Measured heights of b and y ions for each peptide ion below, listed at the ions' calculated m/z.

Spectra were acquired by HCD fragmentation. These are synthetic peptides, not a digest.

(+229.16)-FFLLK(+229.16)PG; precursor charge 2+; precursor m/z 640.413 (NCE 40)
173.09 13 y2
377.24 74 b1
524.31 85 b2
530.35 37 y3
554.37 42 b5²⁺
637.39 100 b3
643.43 13 y4
750.48 54 b4
756.52 10 y5
903.59 13 y6

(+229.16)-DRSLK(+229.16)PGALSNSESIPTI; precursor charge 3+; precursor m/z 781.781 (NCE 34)
132.10 3 y1
233.15 42 y2
330.20 100 y3
345.20 5 b1
443.29 2 y4
501.30 2 b2
529.84 10 b5²⁺
606.88 2 b7²⁺
642.40 6 b8²⁺
698.94 6 b9²⁺
701.41 1 b4
742.45 3 b10²⁺
799.47 9 b11²⁺
842.99 8 b12²⁺
907.51 38 b13²⁺
951.03 59 b14²⁺
1007.57 14 b15²⁺
1058.67 4 b5

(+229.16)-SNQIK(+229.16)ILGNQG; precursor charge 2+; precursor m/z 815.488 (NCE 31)
204.10 9 y2
317.20 13 b1
318.14 3 y3
431.25 5 b2
488.25 6 y5
515.33 49 b5²⁺
559.30 19 b3
571.87 66 b6²⁺
628.41 100 b7²⁺
656.92 27 b8²⁺
672.39 23 b4
713.94 64 b9²⁺
777.97 68 b10²⁺
958.59 21 y7
1029.65 7 b5
1071.67 7 y8
1142.73 6 b6
1199.73 6 y9
1313.77 5 y10

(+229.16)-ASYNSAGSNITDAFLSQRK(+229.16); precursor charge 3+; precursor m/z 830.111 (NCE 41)
301.21 76 b1
330.72 5 y3²⁺
374.24 8 y4²⁺
376.28 76 y1
388.24 64 b2
430.78 7 y5²⁺
504.31 6 y6²⁺
532.38 5 y2
539.83 100 y7²⁺
551.30 36 b3
597.35 8 y8²⁺
647.87 7 y9²⁺
665.35 72 b4
704.41 6 y10²⁺
747.47 23 y4
752.38 61 b5
761.43 11 y11²⁺
804.95 6 y12²⁺
823.41 38 b6
833.46 9 y13²⁺
860.55 14 y5
880.44 36 b7
967.47 26 b8
1007.62 16 y6
1078.66 46 y7
1081.51 43 b9
1193.68 16 y8
1294.73 24 y9
1407.82 9 y10

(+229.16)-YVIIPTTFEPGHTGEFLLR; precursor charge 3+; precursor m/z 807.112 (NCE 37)
175.12 12 y1
288.20 2 y2
393.23 11 b1
401.29 2 y3
486.77 9 y8²⁺
492.30 31 b2
515.28 3 y9²⁺
548.36 8 y4
563.80 16 y10²⁺
605.39 75 b3
677.40 2 y5
718.47 100 b4
734.42 20 y6
835.47 27 y7
916.57 6 b6
972.53 7 y8
1017.62 5 b7
1029.55 11 y9
1126.60 54 y10
1164.69 1 b8
1255.64 5 y11
1293.73 4 b9
1402.71 4 y12
1503.76 2 y13
1604.81 1 y14
1701.86 2 y15

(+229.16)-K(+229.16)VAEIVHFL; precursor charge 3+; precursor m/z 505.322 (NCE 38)
132.10 1 y1
279.17 11 y2
294.22 1 b1²⁺
343.75 1 b2²⁺
379.27 4 b3²⁺
416.23 4 y3
443.79 69 b4²⁺
500.33 100 b5²⁺
549.87 88 b6²⁺
587.43 2 b1
618.40 4 b7²⁺
628.38 3 y5
886.58 6 b4
999.66 7 b5
1098.73 6 b6

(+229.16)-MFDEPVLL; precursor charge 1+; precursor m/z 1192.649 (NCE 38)
245.19 2 y2
361.21 34 b1
441.31 1 y4
508.28 13 b2
623.31 100 b3
752.35 27 b4
849.40 13 b5
948.47 7 b6
1061.55 2 b7

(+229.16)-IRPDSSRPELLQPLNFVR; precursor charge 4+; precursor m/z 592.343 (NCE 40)
175.12 48 y1
250.18 14 b2²⁺
274.19 6 y2
343.25 8 b1
347.87 5 b7³⁺
356.22 50 b4²⁺
373.22 7 y6²⁺
380.22 1 b8³⁺
399.74 4 b5²⁺
421.26 9 y3
423.24 34 b9³⁺
443.25 4 b6²⁺
460.93 12 b10³⁺
498.63 23 b11³⁺
499.36 2 b2
521.30 7 b7²⁺
535.30 42 y4
541.31 69 b12³⁺
569.83 2 b8²⁺
573.66 12 b13³⁺
611.36 6 b14³⁺
634.35 19 b9²⁺
648.38 27 y5
649.37 14 b15³⁺
690.89 14 b10²⁺
698.40 2 b16³⁺
711.44 8 b4
731.42 3 b17³⁺
745.44 100 y6
747.44 35 b11²⁺
784.95 3 y13²⁺
798.47 6 b5
811.46 35 b12²⁺
828.47 17 y14²⁺
859.99 2 b13²⁺
873.49 15 y7
885.50 2 b6
916.53 4 b14²⁺
934.50 9 y16²⁺
973.55 10 b15²⁺
986.58 10 y8
1099.66 6 y9
1325.76 10 y11